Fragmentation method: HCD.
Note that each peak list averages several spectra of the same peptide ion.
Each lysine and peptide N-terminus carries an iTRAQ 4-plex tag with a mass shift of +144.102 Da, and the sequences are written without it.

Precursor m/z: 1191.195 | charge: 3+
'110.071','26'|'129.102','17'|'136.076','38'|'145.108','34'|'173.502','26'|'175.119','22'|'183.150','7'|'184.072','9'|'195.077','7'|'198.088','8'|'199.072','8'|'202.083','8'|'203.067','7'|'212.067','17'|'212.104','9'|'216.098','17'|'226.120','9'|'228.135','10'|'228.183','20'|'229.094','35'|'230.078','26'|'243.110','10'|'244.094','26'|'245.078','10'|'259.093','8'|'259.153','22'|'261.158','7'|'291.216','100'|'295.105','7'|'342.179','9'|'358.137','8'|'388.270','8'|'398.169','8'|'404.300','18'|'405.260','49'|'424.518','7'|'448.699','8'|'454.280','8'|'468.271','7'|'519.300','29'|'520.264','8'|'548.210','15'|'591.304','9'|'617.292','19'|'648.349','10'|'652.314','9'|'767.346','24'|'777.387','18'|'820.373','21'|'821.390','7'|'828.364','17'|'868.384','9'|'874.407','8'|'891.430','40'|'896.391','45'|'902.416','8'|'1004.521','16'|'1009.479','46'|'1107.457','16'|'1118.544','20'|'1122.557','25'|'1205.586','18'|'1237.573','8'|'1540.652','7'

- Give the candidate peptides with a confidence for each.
  #1 SVHS(+79.97)DDEIIGDNNFLEDNQSNINEENNK | 0.98

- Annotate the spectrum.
    291.216 y(1)
  405.260 y(2)
  1009.479 b(8)-H3PO4
  896.391 b(7)-H3PO4
  891.430 y(6)
  229.094 NN internal
  145.108 tag ion
  519.300 y(3)
  244.094 NE internal
  230.078 DN internal
  110.071 immonium H
  1122.557 b(9)-H3PO4
  767.346 b(6)-H3PO4
  1118.544 y(8)
  1205.586 y(9)
  777.387 y(5)
  216.098 QS internal
  1004.521 y(7)
  1107.457 b(8)
  245.078 DE internal
  243.110 NQ internal
  228.135 NI internal
  648.349 y(4)
  342.179 NIN internal
  184.072 SN-H2O internal
  652.314 b(5)-H3PO4
  202.083 SN internal
  874.407 y(6)-NH3
  259.093 EE internal
  448.699 b(7)-H3PO4++
  358.137 DNQ internal
  198.088 QS-H2O internal
  468.271 b(3)
  261.158 FL internal

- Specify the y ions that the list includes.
  y1, y2, y3, y4, y5, y6, y7, y8 and y9.

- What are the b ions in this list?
  b3 and b8.

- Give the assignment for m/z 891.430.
  m/z 891.430 is due to y(6), that is, the last 6 residues (NEENNK), charge 1+.